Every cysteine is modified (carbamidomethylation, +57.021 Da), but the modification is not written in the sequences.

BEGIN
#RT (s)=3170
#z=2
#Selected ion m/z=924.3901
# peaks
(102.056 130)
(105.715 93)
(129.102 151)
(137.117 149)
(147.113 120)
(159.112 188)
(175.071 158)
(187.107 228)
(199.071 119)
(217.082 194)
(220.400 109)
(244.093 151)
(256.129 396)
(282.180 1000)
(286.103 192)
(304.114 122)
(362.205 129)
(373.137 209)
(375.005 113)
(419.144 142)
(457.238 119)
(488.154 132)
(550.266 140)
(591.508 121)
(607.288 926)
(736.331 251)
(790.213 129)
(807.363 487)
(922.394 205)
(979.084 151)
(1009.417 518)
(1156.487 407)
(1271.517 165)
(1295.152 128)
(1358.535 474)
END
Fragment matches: 147.113 y1+ +K; 362.205 y3+ +QS; 550.266 y5+ +GM; 607.288 y6+ +G; 736.331 y7+ +E; 807.363 y8+ +A; 922.394 y9+ +D; 1009.417 y10+ +S; 1156.487 y11+ +F; 1271.517 y12+ +D; 1358.535 y13+ +S; 187.107 b2+ +VS; 129.102 y1-H2O+; 256.129 b3-H2O+; 159.112 a2+; 175.071 SS internal; 199.071 SE-H2O internal; 217.082 SE internal; 244.093 EGG internal; 286.103 SSE-H2O internal; 304.114 SSE internal; 373.137 DAEG internal; 419.144 SESD internal; 102.056 imm. E
Rank 1: VSSSESDFSDAEGGMQSK
Match confidence: very strong
Modified residues: none | Monoisotopic mass: 1846.7527 Da | Mass error: +7.0 ppm | Matched intensity: 73% | Protein's organism: Homo sapiens | Neutral mass: 1846.766 Da

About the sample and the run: The sample was taken from Homo sapiens. Digested with trypsin. Frag. method: HCD.